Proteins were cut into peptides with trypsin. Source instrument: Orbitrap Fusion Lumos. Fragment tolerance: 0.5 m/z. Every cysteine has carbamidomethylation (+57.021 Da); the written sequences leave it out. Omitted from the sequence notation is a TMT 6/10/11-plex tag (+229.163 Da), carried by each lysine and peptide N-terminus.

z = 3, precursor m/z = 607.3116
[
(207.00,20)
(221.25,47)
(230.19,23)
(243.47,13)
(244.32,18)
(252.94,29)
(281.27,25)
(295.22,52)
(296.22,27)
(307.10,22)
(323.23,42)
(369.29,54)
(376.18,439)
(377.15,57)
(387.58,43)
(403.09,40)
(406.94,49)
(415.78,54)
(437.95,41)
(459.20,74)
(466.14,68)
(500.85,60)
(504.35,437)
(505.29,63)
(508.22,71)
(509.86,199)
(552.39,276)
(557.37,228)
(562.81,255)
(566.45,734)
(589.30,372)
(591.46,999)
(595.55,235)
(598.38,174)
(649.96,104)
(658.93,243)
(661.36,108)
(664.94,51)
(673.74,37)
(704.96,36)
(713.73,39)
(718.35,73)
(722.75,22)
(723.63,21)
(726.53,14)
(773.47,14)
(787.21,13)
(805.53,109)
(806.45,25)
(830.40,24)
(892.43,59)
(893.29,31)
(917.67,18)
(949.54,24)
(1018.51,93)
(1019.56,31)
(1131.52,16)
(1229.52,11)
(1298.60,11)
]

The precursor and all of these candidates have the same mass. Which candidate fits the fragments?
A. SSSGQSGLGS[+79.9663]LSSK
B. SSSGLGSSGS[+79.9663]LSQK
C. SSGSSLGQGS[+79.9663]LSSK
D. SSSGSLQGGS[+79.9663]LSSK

Best fit: B
The b and y ions that match come to 5 for A, 13 for B, 5 for C and 4 for D.

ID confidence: fairly high
What each peak is:
376.18: y1 or a2
415.78: y6-H3PO4++
459.20: y7-H3PO4++
504.35: y2
505.29: y2 13C
508.22: y7++
509.86: b10-H3PO4++
566.45: b11-H3PO4++
591.46: y3
649.96: b12-H2O++
658.93: b12++
661.36: b5
673.74: b13-H3PO4++
718.35: b6
722.75: b13++
773.47: y5-H3PO4
805.53: b7
806.45: b7 13C
830.40: y6-H3PO4
892.43: b8
893.29: b8 13C
949.54: b9
1018.51: b10-H3PO4
1019.56: b10-H3PO4 13C
1131.52: b11-H3PO4
1229.52: b11